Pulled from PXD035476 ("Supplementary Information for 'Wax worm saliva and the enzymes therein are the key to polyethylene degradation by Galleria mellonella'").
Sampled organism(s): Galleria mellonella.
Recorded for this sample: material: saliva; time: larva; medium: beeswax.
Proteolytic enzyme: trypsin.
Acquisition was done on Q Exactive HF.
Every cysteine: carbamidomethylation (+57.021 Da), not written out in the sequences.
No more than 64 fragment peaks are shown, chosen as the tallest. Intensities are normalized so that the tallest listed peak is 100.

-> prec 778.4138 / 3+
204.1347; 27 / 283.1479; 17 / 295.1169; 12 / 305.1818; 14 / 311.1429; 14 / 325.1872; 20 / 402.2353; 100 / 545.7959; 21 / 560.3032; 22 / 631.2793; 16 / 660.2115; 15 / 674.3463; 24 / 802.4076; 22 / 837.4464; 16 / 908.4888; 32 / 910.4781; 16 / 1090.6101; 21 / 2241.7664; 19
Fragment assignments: {"y2 +GK": 204.1347, "y3 +T": 305.1818, "y4 +P": 402.2353, "y6 +SA": 560.3032, "y7 +N": 674.3463, "y8 +Q": 802.4076, "b3 +NPL": 325.1872, "b8": 837.4464, "b9 +A": 908.4888}
Proposed sequence: NPLLNVDAAVTYFLQNSAPTGK, 90%
Molecular formula: C105H165N27O33; Calculated monoisotopic mass: 2332.2063 Da; Bonds covered: 9 of 21; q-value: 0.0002; Neutral mass: 2332.220 Da; Order taken from the database: N1-L3, L4-A8, V10-L14, S17-A18, G21-K22